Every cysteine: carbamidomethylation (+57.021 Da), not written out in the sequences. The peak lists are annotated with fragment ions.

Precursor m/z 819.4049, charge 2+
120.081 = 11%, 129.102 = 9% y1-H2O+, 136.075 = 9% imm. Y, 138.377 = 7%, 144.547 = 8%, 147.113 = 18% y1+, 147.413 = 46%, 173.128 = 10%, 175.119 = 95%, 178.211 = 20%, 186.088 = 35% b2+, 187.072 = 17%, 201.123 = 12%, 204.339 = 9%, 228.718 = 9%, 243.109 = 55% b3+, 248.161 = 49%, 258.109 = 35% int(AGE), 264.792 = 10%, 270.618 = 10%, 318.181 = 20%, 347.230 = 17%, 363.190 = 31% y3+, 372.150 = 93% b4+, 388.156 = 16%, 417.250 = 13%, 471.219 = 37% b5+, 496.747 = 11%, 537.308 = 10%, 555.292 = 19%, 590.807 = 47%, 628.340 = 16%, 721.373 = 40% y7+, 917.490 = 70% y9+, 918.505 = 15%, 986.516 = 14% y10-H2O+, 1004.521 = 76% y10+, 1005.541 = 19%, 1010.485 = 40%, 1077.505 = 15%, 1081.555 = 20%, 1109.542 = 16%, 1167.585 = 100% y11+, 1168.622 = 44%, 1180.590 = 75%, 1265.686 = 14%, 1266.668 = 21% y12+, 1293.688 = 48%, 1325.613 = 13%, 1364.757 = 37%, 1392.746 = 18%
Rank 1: [Carbamyl]-AAGEVYSPVSGTITDK (prob. 85%) / anything else (prob. 15%)
Formula: C70H112N18O27
Theoretical neutral mass: 1636.7944 Da
Error: +0.5 ppm
Bonds covered: 9 of 15
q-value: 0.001
Source protein: Glycine cleavage system H protein (LOC113504298, A0A7E5WQB5)
Protein's organism: Trichoplusia ni
Order taken from the database: A1-A2, P8-V9, S10-I13, T14-D15

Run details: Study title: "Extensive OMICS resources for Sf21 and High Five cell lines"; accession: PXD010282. Species listed for the study: Spodoptera frugiperda and Trichoplusia ni. Conditions of this sample: strain: High Five; material: cells; extract: tryptic peptides, high pH reversed-phase prefractionated; method: MaxQuant Andromeda peak list, HCD FTMS. Digestion was done with trypsin. Fragments with a clear isotope pattern were recalculated as singly charged ions.